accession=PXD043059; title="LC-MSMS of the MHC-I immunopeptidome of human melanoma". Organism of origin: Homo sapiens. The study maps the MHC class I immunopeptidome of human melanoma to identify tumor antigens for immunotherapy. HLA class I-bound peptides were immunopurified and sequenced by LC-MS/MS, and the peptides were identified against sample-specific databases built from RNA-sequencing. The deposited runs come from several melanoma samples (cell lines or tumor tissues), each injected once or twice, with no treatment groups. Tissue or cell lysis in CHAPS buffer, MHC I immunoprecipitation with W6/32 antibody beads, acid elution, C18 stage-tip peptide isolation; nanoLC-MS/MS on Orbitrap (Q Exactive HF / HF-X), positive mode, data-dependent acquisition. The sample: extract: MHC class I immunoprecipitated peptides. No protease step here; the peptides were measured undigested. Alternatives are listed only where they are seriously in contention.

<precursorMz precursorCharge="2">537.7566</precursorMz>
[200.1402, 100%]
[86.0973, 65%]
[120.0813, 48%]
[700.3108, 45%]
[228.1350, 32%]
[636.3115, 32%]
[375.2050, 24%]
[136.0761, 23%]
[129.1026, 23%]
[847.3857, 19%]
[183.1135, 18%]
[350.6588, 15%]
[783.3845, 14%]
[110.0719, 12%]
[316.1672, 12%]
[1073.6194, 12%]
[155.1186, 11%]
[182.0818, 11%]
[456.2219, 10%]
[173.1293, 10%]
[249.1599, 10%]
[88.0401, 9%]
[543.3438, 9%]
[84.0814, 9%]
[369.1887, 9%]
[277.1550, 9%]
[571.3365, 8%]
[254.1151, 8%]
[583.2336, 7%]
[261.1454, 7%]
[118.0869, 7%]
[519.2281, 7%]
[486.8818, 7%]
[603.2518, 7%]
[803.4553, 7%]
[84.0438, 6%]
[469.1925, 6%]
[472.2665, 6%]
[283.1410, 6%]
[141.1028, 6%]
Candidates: {"NLFPM[Oxidation]SHNV": 0.99}
Modified residues: oxidation on M5 | Molecular formula: C47H71N13O14S | Calculated monoisotopic mass: 1073.4964 Da | Mass error: +2.1 ppm | Share of listed intensity explained: 65% | Bond coverage: 6 of 8 | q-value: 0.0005 | Protein: Tetratricopeptide repeat protein 7B (TTC7B, Q86TV6) | Position in protein: 724-732
Labelled peaks:
86.10 → immonium L/I
110.07 → immonium H
118.09 → y1
120.08 → immonium F
200.14 → a2
228.14 → b2
350.66 → y6++
369.19 → y3
375.21 → b3
456.22 → y4
583.23 → int(PM[Oxidation]SHN)
603.25 → y5
636.31 → y6-CH4SO
700.31 → y6
783.38 → y7-CH4SO
847.39 → y7